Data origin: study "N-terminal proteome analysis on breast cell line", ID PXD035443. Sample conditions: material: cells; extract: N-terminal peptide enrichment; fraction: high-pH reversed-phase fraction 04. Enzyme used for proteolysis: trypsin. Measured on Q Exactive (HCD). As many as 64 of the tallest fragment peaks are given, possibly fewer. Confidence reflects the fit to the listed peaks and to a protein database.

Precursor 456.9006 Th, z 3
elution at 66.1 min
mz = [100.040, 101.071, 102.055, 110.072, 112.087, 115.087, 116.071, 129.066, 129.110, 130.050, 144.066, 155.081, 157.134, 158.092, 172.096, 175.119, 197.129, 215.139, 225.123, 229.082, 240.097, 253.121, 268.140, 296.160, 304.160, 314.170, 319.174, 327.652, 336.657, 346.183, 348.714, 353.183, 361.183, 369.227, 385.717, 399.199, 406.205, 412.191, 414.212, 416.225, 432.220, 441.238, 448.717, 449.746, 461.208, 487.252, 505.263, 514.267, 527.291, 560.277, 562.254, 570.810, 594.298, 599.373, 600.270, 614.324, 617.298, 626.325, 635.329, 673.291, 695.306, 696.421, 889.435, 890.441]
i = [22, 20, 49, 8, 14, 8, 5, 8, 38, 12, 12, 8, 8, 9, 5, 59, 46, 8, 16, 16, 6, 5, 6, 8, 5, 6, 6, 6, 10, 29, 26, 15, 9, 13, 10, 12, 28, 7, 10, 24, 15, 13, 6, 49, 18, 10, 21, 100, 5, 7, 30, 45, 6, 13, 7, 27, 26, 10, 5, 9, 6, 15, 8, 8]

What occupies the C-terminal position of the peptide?
Arginine [R].

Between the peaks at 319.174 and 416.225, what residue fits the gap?
The gap comes to 97.051. The residue that fits is proline (P), residue mass 97.053.

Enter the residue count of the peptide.
A total of 12 residues.

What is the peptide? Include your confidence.
[+42.0106]-GEIEQRPTPGSR
Chance of being right: 99%
Could also be: none found

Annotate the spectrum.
{"514.27": "y(9)++", "175.12": "y(1)", "102.06": "imm E", "449.75": "y(8)++", "570.81": "y(10)++", "614.32": "y(6)", "416.23": "y(4)", "100.04": "b(1)", "505.26": "y(9)-H2O++", "101.07": "imm Q", "229.08": "b(2)", "353.18": "int PTPG", "112.09": "imm R-NH3", "441.24": "y(8)-NH3++", "399.20": "y(4)-NH3", "385.72": "y(7)++", "414.21": "int EQR", "626.33": "y(11)-H2O++", "158.09": "y(1)-NH3", "296.16": "int PTP", "155.08": "int PG", "314.17": "a(3)", "319.17": "y(3)", "635.33": "y(11)++", "527.29": "int IEQR"}

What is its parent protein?
FERM, ARHGEF and pleckstrin domain-containing protein 1 (FARP1, Q9Y4F1), residues 2 to 13.

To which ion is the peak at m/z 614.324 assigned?
At m/z 614.324: y(6), corresponding to the last 6 residues (PTPGSR), charge 1+.

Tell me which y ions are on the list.
y1, y3, y4, y6, y7, y8, y9, y10 and y11.